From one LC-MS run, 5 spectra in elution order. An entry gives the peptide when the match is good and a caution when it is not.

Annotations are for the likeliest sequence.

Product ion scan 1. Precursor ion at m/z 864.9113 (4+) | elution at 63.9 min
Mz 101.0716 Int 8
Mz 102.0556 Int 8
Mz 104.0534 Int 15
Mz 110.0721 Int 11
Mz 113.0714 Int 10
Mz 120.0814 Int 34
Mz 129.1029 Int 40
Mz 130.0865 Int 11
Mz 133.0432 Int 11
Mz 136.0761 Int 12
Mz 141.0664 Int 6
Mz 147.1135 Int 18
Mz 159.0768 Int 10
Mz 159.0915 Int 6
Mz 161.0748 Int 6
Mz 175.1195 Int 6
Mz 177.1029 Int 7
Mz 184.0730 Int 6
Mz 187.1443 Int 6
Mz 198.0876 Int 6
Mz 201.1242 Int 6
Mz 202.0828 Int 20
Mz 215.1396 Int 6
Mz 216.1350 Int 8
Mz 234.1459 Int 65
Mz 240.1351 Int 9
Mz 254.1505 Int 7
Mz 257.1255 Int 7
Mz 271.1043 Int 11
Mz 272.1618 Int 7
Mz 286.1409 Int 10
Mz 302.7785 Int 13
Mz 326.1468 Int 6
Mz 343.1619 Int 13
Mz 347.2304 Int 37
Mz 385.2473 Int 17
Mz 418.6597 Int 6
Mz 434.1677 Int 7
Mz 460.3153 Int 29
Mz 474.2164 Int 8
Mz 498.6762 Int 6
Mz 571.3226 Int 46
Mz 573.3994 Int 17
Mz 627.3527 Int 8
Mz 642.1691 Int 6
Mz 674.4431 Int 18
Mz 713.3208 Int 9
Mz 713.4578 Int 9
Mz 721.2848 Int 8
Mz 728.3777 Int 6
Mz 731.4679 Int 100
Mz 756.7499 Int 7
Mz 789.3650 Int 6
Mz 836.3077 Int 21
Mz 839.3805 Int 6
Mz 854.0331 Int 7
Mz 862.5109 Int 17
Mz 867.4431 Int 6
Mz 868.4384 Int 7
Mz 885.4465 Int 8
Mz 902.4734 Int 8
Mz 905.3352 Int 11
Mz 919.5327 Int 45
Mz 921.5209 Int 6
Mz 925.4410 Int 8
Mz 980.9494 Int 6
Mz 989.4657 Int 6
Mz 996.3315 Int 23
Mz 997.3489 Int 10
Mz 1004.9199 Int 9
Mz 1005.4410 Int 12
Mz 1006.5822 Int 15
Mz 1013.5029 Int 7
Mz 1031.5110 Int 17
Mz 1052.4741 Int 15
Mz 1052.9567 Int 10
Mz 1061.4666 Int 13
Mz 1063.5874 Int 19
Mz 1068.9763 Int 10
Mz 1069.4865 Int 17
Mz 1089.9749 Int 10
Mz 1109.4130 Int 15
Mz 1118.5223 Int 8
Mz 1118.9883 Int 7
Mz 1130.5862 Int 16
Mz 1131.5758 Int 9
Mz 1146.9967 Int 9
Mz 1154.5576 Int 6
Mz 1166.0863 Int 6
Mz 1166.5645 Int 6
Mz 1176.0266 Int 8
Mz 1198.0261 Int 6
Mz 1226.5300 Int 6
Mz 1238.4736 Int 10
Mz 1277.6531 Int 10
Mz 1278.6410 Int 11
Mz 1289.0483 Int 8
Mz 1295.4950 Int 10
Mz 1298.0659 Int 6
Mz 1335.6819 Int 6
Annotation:
731.47 → y7
234.15 → y2
919.53 → y9
129.10 → y1-H2O
347.23 → y3
120.08 → imm(F)
460.32 → y4
996.33 → b8
836.31 → b7
202.08 → int(GSG)
1063.59 → y11
674.44 → y6
147.11 → y1
385.25 → int(GTLL)
862.51 → y8
573.40 → y5
1052.47 → b18-H2O++
104.05 → imm(M)
1061.47 → b18++
110.07 → imm(H)
130.09 → y1-NH3
133.04 → imm(C(cam))
1089.97 → b19++
1052.96 → b18-NH3++
1238.47 → b10
1295.50 → b11
159.08 → int(GT)
240.14 → b2-H2O
1147.00 → b21++
1004.92 → b17++
713.46 → y7-H2O
216.14 → y2-H2O
102.06 → imm(E)
1289.05 → b25-H2O++
101.07 → imm(Q)
474.22 → b4
721.28 → b6
254.15 → int(GTL-H2O)
272.16 → int(GTL)
215.14 → int(LT)
326.15 → int(THS)
418.66 → b7++
187.14 → int(LT-CO)
184.07 → int(GSG-H2O)
201.12 → int(SL)
1298.07 → b25++
498.68 → b8++
1166.09 → y24-NH3++
141.07 → int(GT-H2O)
Plausible peptides:
* KESESC[+57.0215]DC[+57.0215]LQ[+0.9840]GFQLTHSLGGGTGSGMGTLLISK: probable
Modifications: carbamidomethylation on C6, carbamidomethylation on C8 and deamidation on Q10
Precursor neutral mass: 3455.616 Da

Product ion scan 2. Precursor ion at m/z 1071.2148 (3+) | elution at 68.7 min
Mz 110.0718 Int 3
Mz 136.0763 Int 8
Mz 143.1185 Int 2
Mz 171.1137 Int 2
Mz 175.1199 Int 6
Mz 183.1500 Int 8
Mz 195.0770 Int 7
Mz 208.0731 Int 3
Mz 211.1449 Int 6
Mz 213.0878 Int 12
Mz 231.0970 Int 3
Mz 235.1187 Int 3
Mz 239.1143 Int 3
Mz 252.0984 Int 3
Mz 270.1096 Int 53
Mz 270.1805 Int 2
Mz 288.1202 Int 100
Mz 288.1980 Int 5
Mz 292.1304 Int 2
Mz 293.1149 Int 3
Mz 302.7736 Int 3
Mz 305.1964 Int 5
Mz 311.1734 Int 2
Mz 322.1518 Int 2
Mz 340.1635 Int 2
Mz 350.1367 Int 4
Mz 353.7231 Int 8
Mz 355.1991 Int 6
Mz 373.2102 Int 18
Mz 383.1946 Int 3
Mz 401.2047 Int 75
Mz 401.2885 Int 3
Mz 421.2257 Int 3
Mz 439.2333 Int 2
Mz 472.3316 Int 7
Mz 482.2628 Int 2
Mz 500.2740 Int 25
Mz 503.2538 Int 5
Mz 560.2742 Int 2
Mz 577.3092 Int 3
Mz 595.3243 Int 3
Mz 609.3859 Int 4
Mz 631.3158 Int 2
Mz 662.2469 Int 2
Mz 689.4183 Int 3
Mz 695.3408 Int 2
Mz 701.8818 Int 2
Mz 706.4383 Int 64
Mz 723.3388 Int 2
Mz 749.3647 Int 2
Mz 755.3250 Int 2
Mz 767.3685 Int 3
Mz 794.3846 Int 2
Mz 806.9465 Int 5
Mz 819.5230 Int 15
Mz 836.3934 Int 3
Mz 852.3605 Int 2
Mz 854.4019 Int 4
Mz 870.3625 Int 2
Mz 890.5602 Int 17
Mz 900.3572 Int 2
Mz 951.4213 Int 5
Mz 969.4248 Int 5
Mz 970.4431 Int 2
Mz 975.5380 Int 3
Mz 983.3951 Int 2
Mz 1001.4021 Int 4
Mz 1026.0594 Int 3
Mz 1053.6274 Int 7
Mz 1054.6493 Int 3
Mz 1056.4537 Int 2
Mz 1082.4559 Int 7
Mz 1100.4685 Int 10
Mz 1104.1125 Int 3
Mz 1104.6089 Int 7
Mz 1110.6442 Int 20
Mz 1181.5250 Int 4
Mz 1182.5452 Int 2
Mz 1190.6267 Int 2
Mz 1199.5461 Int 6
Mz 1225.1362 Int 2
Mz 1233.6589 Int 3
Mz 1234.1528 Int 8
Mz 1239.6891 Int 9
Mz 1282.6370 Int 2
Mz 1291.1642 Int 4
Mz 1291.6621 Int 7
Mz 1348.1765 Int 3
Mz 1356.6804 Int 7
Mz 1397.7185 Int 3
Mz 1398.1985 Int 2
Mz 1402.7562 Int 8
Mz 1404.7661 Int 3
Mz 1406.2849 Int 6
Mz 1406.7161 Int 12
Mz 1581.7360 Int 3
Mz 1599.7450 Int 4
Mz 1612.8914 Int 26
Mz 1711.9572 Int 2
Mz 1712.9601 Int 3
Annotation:
288.12 → b3
401.20 → b4
706.44 → y6
270.11 → b3-H2O
1612.89 → y14
500.27 → b5
1110.64 → y10
373.21 → a4
890.56 → y8
819.52 → y7
213.09 → b2-H2O
1239.69 → y11
1402.76 → y12
136.08 → imm(Y)
183.15 → int(PI-CO)
353.72 → y6++
1234.15 → y23++ 13C
1291.66 → y24++ 13C
1356.68 → y25++
472.33 → y4
1104.61 → y20++ 13C
1053.63 → y9
175.12 → y1
211.14 → int(PI)
806.95 → y14++
503.25 → int(PIYE)
305.20 → y5++
350.14 → int(YEG)
1291.16 → y24++
1599.75 → b16
609.39 → y5
1104.11 → y20++
1233.66 → y23++
239.11 → int(TH)
383.19 → b4-H2O
231.10 → b2
1026.06 → y18++
1712.96 → y15 13C
1348.18 → y25-NH3++
401.29 → y3
689.42 → y6-NH3
110.07 → imm(H)
1581.74 → b16-H2O
235.12 → int(PH)
975.54 → y17++
293.11 → int(YE)
482.26 → b5-H2O
560.27 → int(PIYEG)
143.12 → int(GI-CO)
701.88 → y12++
292.13 → int(GYA)
723.34 → int(PIYEGY)
1282.64 → y24-NH3++
340.16 → int(THT)
270.18 → int(GIV)
631.32 → b6
322.15 → int(THT-H2O)
1711.96 → y15
439.23 → int(VTHT)
1225.14 → y23-NH3++
171.11 → int(GI)
Plausible peptides:
* [+27.9949]-TTGIVMDSGDGVTHTVPIYEGYALPHAILR: probable
Modifications: formylation on the N-terminus
Precursor neutral mass: 3210.623 Da

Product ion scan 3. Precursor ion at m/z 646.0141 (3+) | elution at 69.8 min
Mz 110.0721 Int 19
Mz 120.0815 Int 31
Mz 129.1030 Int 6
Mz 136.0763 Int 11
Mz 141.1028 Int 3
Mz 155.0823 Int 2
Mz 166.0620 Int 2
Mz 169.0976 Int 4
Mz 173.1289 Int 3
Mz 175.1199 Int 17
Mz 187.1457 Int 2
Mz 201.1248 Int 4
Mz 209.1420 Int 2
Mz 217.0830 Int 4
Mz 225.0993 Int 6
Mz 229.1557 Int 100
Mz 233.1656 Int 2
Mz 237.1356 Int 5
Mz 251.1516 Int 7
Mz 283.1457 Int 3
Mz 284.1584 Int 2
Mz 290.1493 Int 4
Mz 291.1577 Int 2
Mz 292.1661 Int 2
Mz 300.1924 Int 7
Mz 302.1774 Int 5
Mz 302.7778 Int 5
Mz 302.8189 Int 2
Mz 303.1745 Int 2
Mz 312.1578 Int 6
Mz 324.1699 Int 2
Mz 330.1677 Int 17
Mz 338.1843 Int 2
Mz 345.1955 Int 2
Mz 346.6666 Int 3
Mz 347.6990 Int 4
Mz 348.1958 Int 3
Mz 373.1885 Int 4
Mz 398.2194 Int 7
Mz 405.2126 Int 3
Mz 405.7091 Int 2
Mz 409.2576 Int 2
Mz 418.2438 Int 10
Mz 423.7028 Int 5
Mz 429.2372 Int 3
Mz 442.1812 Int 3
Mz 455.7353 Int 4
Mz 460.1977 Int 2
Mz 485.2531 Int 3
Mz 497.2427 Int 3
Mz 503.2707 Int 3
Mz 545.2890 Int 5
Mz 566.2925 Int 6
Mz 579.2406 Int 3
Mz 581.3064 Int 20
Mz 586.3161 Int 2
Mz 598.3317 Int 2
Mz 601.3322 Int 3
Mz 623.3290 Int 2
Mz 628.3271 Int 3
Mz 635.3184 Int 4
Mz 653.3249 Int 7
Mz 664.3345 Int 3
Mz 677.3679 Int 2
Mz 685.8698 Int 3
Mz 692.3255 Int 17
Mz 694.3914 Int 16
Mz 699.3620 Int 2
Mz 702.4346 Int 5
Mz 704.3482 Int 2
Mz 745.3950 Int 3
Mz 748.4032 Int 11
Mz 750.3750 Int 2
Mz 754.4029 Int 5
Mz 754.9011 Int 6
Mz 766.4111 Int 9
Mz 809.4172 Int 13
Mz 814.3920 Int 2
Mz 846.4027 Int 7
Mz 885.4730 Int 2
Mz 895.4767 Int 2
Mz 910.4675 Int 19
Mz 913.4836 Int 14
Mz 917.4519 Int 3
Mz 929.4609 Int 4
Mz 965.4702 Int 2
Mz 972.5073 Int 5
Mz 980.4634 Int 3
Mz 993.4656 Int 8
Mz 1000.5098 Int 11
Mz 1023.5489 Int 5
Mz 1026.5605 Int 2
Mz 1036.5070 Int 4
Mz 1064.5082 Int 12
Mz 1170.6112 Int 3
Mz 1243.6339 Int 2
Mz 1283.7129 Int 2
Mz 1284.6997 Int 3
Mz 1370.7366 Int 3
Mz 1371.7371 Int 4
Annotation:
120.08 → imm(F)
581.31 → y4
110.07 → imm(H)
910.47 → y7
175.12 → y1
330.17 → b3
694.39 → y5
913.48 → b8
809.42 → y6
748.40 → b7-H2O
136.08 → imm(Y)
418.24 → y3
766.41 → b7
653.32 → b6
225.10 → int(HS)
566.29 → b5
754.90 → y12++ 13C
312.16 → b3-H2O
1023.55 → y8
237.14 → int(VH)
754.40 → y12++
635.32 → b6-H2O
217.08 → b2
347.70 → y5++
455.74 → y7++
201.12 → int(SL)
1371.74 → y11 13C
290.15 → y2
1170.61 → y9
745.40 → y12-H2O++
503.27 → y8-H2O++
485.25 → int(HSLF)
1370.74 → y11
429.24 → b4
685.87 → y11++
173.13 → int(SL-CO)
405.21 → y6++
348.20 → int(SLF)
1026.56 → b9
1283.71 → y10
338.18 → int(HSL)
292.17 → int(YK)
291.16 → y4++
324.17 → int(VHS)
677.37 → y5-NH3
209.14 → int(VH-CO)
895.48 → b8-H2O
Plausible peptides:
* [+27.9949]-STLVHSLFLTDLYKDR: likely
Precursor neutral mass: 1935.020 Da

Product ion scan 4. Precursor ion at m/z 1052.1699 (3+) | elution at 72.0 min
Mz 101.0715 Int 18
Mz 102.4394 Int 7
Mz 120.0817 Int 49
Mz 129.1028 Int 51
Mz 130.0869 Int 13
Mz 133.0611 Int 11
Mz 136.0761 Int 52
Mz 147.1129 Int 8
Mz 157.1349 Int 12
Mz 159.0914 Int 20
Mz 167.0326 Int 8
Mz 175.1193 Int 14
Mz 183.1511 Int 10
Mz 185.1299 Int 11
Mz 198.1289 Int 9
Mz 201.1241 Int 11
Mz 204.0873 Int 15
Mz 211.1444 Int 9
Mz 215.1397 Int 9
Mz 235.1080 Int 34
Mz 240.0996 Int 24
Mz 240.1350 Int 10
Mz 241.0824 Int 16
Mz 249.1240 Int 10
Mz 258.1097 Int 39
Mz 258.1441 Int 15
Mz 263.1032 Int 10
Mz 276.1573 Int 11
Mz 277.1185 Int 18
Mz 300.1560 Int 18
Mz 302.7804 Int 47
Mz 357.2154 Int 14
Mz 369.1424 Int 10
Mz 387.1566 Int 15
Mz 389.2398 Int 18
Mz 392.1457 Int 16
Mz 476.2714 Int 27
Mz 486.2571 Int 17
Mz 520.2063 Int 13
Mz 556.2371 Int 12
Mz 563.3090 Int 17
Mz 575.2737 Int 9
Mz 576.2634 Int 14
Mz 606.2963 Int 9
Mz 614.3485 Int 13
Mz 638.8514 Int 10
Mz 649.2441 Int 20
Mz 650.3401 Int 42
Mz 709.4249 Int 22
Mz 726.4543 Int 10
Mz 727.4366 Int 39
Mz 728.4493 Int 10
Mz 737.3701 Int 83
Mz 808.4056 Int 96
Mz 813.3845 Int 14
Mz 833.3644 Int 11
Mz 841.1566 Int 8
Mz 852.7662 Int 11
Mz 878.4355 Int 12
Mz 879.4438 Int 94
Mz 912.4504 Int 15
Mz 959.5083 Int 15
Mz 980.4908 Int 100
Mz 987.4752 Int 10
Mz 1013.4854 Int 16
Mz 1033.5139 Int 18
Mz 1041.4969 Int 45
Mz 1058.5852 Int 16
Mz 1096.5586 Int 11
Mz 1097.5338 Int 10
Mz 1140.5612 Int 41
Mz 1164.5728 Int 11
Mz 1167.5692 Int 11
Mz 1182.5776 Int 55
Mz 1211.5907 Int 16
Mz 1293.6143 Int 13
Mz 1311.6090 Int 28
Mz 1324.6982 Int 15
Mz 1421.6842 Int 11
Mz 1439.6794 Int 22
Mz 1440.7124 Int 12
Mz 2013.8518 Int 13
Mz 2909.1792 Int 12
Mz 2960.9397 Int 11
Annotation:
980.49 → y10
808.41 → y8
879.44 → y9
737.37 → y7
1182.58 → y12
136.08 → imm(Y)
129.10 → y1-H2O
120.08 → imm(F)
1041.50 → b8
650.34 → y6
1140.56 → b9
258.11 → int(EQ)
727.44 → b6
235.11 → int(DF-CO)
1311.61 → y13
476.27 → y4
240.10 → int(EQ-H2O)
1439.68 → y14
709.42 → b6-H2O
300.16 → int(ALD)
277.12 → int(FE)
1033.51 → y11-H2O
101.07 → imm(Q)
389.24 → y3
486.26 → b4
563.31 → y5
392.15 → int(DFE)
1211.59 → b10
258.14 → y2-H2O
1324.70 → b11
357.22 → b3
520.21 → int(DFEQ)
614.35 → b5
130.09 → y1-NH3
1293.61 → y13-H2O
878.44 → b7
157.13 → int(AL-CO)
276.16 → y2
1164.57 → y12-H2O
185.13 → int(AL)
1421.68 → b12-H2O
201.12 → a2
249.12 → int(FE-CO)
263.10 → int(DF)
606.30 → b10++
147.11 → y1
Plausible peptides:
* DIKEKLC[+47.9847]YVALDFEQEMATAASSSSLEK: probable
Modifications: trioxidation on C7
Precursor neutral mass: 3153.488 Da

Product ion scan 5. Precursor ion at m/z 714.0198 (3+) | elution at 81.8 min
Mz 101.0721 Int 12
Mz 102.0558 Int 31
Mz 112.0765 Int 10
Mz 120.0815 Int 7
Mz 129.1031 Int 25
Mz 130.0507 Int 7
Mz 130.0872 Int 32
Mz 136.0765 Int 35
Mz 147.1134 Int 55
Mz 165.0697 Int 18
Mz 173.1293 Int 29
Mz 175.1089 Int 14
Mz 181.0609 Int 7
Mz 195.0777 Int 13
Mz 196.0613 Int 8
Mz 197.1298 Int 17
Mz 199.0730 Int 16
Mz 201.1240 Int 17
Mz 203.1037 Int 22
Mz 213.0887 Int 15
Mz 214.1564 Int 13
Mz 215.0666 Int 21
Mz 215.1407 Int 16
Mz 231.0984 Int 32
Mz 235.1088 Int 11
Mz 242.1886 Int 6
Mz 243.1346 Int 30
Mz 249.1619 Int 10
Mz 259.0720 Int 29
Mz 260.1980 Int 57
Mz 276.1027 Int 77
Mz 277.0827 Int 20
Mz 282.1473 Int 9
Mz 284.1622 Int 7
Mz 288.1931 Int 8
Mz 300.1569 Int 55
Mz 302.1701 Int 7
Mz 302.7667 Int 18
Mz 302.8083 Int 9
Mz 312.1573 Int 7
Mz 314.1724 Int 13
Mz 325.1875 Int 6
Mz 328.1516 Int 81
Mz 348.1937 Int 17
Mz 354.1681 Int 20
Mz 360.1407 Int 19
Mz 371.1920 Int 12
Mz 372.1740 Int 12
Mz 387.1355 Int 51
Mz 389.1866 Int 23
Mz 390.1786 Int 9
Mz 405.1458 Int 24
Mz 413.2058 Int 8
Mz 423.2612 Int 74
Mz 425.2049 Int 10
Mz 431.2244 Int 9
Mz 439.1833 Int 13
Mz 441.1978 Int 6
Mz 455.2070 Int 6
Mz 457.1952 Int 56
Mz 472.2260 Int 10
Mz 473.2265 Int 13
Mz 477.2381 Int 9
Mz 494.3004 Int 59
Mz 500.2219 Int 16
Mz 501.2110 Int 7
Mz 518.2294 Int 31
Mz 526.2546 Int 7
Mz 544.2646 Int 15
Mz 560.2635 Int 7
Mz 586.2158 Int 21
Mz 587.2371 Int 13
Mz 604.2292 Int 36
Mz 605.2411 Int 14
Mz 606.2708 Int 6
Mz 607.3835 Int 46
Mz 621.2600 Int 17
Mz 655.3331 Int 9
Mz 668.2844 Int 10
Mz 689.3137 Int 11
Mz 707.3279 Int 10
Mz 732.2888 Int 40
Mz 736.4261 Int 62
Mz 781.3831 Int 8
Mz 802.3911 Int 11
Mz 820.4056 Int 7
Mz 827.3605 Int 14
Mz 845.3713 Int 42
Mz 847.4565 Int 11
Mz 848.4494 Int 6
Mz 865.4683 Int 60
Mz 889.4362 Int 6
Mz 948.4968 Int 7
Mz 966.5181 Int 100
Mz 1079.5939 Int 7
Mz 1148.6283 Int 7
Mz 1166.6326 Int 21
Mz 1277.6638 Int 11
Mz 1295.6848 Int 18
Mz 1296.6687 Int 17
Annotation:
966.52 → y8
328.15 → b3
276.10 → int(M[+15.9949]Q)
423.26 → y3
736.43 → y6
865.47 → y7
494.30 → y4
260.20 → y2
457.20 → b4
147.11 → y1
300.16 → a3
387.14 → int(EM[+15.9949]Q-H2O)
607.38 → y5
845.37 → b7
732.29 → b6
604.23 → b5
136.08 → imm(Y)
130.09 → y1-NH3
231.10 → int(TE)
518.23 → int(LEM[+15.9949]Q)
102.06 → imm(E)
243.13 → int(LE)
173.13 → int(SL-CO)
129.10 → y1-H2O
405.15 → int(EM[+15.9949]Q)
389.19 → int(M[+15.9949]QI)
203.10 → int(TE-CO)
215.07 → b2
586.22 → b5-H2O
1166.63 → y10
360.14 → int(TEE)
1295.68 → y11
348.19 → int(LAY)
201.12 → int(SL)
197.13 → int(LT-H2O)
215.14 → int(LT)
213.09 → int(TE-H2O)
827.36 → b7-H2O
473.23 → int(LTEE)
439.18 → b4-H2O
314.17 → int(ELA)
101.07 → imm(Q)
371.19 → int(QIE)
1277.66 → y11-H2O
847.46 → y7-H2O
235.11 → int(AY)
477.24 → int(ELAY)
284.16 → int(SLT-H2O)
1079.59 → y9
1148.63 → y10-H2O
302.17 → int(SLT)
848.45 → y7-NH3
242.19 → y2-H2O
Plausible peptides:
* [+27.9949]-ADLEM[+15.9949]QIESLTEELAYLK: probable
Modifications: formylation on the N-terminus and oxidation on M5
Precursor neutral mass: 2139.038 Da

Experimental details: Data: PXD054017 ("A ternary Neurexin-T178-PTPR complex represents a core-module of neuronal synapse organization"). Species in the dataset: Mus musculus and Rattus norvegicus. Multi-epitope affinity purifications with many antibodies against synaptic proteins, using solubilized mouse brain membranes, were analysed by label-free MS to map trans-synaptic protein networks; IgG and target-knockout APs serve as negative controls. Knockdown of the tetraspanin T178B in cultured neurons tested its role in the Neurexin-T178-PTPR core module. Digestion: trypsin. Fragmentation type: HCD.